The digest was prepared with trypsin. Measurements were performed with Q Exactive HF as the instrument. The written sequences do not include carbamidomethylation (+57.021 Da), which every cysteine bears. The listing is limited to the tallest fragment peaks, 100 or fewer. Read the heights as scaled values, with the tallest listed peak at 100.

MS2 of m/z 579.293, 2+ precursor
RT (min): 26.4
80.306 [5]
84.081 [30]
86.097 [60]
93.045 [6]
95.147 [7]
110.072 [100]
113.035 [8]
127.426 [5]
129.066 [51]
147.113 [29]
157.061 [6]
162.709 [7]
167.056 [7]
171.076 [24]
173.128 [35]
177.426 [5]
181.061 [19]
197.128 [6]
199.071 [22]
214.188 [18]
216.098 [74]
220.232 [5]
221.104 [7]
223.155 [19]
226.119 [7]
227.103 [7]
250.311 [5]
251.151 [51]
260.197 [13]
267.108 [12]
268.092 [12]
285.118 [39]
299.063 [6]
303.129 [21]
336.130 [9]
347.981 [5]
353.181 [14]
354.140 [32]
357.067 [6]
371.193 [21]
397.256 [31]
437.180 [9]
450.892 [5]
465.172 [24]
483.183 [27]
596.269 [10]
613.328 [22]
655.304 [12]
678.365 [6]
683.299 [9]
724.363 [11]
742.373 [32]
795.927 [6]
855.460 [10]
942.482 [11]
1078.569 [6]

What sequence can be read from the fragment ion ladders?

Precursor at m/z 579.293 and 2+, hence neutral mass 1156.571 Da.

y series, read from the C-terminus, starting from water plus a proton (19.018):
y1 147.113: +128.095 = K
y2 260.197: +113.084 = L/I
y3 397.256: +137.059 = H
y5 613.328: +216.072 = a gap (could be D + T, or E + S, in either order)
y6 742.373: +129.045 = E
y7 855.460: +113.087 = L/I
y8 942.482: +87.022 = S
Spacing between the final y ion and MH+: 215.10 = a gap (could be N + T, or Q + S, in either order)

b series | from N-terminus | start H+ (1.007):
b2 216.098: +215.091 = a gap (could be N + T, or Q + S, in either order)
b3 303.129: +87.031 = S

These steps get as far as <gap 215.091>SLE<gap 216.072>HLK, leaving the gaps open. Each L may be isoleucine.

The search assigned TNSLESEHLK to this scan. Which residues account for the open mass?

215.091 = TN (calculated 215.091)
216.072 = SE (calculated 216.075)
The whole peptide comes to 1156.572 Da, against 1156.571 measured.

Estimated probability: 99%
Peak assignments:
imm(K-NH3)	84.081
imm(L/I)	86.097
imm(H)	110.072
y1	147.113
b2-NH3	199.071
b2	216.098
internal HL-CO	223.155
internal HL	251.151
y2	260.197
internal EH	267.108
b3-H2O	285.118
b3	303.129
internal SEH-H2O	336.130
internal SEH	354.140
y3	397.256
internal ESEH	483.183
y5	613.328
y6-H2O	724.363
y6	742.373
y7	855.460
y8	942.482